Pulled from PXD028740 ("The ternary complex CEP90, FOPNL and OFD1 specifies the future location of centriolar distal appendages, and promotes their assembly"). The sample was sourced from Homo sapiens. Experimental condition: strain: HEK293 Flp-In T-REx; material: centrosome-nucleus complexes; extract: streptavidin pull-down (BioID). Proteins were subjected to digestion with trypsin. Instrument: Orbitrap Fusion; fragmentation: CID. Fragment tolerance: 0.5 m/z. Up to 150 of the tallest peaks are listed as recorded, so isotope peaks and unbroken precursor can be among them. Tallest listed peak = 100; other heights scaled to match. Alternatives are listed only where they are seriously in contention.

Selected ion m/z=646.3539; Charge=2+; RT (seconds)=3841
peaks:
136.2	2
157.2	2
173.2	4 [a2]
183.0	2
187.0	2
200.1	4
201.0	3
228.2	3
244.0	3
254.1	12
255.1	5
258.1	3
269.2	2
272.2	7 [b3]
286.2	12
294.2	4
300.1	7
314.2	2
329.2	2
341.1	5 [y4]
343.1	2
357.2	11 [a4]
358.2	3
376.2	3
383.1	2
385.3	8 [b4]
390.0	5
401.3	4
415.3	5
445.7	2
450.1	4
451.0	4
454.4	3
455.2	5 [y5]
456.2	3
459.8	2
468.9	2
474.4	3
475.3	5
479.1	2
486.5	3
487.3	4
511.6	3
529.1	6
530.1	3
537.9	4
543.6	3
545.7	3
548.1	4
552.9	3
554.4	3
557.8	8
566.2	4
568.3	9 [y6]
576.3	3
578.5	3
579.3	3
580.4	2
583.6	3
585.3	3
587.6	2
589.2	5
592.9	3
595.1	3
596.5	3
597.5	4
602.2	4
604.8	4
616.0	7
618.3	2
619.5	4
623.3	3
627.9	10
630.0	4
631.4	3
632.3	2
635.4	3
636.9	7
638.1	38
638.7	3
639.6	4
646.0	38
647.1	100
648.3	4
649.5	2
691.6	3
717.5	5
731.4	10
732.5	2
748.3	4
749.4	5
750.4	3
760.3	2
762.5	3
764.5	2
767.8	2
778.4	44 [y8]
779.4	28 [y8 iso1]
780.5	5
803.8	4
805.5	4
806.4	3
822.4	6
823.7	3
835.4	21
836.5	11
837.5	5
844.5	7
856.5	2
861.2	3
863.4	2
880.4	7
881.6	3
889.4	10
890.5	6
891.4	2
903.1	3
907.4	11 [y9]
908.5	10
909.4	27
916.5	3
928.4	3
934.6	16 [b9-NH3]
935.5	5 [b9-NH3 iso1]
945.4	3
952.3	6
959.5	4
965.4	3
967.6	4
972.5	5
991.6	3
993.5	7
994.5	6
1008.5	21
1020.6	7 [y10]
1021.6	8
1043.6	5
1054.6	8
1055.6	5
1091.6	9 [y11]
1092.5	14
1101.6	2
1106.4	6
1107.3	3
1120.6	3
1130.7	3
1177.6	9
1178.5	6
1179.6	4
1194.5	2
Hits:
- VTAIEPIINHGGA | 99%
Formula: C57H94N16O18
Calculated mass: 1290.6932 Da
Share of listed intensity explained: 18%
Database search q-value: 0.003
Organism: Homo sapiens
Measured neutral mass: 1290.693 Da
Cleavage: one end was not made by the enzyme